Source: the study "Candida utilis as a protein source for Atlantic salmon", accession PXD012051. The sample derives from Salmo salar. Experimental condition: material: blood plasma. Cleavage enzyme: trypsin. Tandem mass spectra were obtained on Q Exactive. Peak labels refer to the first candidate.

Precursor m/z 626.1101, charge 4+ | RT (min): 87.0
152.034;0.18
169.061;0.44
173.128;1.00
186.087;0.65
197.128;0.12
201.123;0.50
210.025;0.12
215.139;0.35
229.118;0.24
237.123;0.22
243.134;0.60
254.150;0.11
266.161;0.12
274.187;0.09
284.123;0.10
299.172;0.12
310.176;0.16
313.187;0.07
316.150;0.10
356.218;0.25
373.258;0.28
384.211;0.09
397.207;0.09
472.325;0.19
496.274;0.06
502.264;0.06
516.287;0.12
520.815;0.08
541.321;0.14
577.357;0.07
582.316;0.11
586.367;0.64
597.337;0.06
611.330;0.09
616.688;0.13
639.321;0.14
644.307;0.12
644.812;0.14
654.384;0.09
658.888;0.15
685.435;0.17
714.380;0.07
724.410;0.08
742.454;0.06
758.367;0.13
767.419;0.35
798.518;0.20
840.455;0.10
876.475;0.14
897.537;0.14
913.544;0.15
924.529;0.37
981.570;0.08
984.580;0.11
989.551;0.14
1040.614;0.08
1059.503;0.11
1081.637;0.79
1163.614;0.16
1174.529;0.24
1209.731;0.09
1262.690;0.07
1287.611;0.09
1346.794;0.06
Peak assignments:
m/z 169.06: b2-NH3
m/z 186.09: b2
m/z 274.19: y2
m/z 284.12: internal PAD
m/z 299.17: b3
m/z 313.19: internal VNV
m/z 356.22: internal IEI
m/z 373.26: y3
m/z 397.21: internal PADL
m/z 472.33: y4
m/z 496.27: internal PADLV
m/z 502.26: internal PFKE
m/z 541.32: y10^2
m/z 586.37: y5
m/z 616.69: y16^3
m/z 639.32: internal PFKEH
m/z 654.38: b6
m/z 685.44: y6
m/z 767.42: internal PFKEHK
m/z 798.52: y7
m/z 913.54: y8
m/z 924.53: y16^2
m/z 984.58: y9
m/z 1081.64: y10
m/z 1209.73: y11
m/z 1346.79: y12
Best hit: GQIEILPFKEHKPADLVNVVVR [almost certain, 99%]
Matched intensity: 47%
Bond coverage: 14 of 21
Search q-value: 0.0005
Neutral mass: 2500.411 Da
Residues the ladder does not order: G1-Q2, E4-L6, P7-E10, V21-R22